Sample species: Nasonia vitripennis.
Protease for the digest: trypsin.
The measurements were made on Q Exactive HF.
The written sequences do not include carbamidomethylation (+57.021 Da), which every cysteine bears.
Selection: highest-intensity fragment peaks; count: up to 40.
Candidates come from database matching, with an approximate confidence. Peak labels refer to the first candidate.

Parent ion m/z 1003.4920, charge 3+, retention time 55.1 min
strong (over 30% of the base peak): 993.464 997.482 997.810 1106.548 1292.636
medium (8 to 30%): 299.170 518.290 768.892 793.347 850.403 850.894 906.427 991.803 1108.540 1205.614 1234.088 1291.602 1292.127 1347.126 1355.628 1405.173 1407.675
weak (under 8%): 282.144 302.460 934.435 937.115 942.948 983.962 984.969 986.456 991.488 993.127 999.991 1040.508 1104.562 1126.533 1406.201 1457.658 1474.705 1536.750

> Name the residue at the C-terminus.
Arginine (R)

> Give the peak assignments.
- y4+, 518.290
- y6+ +CD, 793.347
- y7+ +L, 906.427
- y8+ +S, 993.464
- y9+ +L, 1106.548
- y10+ +V, 1205.614
- y11+ +S, 1292.636
- y12+ +D, 1407.675
- y17++, 983.962
- y18++ +L, 1040.508
- y19++ +K, 1104.562
- y22++ +SGD, 1234.088
- y23++ +D, 1291.602
- y24++ +Q, 1355.628
- y25++ +V, 1405.173
- y25+++, 937.115
- b3+ +QAV, 299.170
- b21++, 1108.540
- y24-NH3++, 1347.126
- b3-NH3+, 282.144
- b11-NH3+, 1126.533
- b16-NH3++, 850.403
- b18-H2O++, 942.948
- b19-NH3++, 999.991
- precursor-H2O+++, 997.482
- precursor-NH3+++, 997.810

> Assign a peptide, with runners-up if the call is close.
1. QAVQDSGDKLTQSDKDSVLSLCDETIR (secure, 99%)